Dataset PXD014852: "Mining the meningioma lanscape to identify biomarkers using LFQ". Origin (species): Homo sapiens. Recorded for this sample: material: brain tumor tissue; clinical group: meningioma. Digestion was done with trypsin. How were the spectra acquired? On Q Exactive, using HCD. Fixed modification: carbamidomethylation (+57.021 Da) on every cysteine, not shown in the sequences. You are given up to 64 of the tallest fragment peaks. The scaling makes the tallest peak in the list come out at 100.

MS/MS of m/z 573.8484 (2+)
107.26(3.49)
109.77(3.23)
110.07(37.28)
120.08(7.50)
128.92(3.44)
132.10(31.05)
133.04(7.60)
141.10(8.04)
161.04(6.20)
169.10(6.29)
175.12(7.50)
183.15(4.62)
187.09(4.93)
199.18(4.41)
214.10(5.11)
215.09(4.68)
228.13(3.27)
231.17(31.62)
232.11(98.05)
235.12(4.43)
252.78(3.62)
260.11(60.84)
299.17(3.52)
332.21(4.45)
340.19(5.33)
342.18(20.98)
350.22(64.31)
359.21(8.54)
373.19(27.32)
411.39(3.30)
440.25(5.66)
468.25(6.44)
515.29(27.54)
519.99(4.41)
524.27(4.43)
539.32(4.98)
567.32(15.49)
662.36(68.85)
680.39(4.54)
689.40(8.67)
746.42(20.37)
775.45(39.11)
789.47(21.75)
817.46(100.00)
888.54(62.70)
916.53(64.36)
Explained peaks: 132.10 -> y1; 231.17 -> y2; 350.22 -> b3; 689.40 -> b6; 746.42 -> b7; 817.46 -> b8; 916.53 -> b9; 332.21 -> b3-H2O; 789.47 -> a8; 888.54 -> a9; 228.13 -> int GAV; 340.19 -> int PLE; 468.25 -> int PLEGA; 567.32 -> int PLEGAV; 110.07 -> immonium H
First choice: VLHPLEGAVVI (very strong)
Chemical formula: C54H91N13O14 | Precursor error: +1.2 ppm | Species: Homo sapiens | Neutral mass: 1145.682 Da | Specificity: one end was not made by the enzyme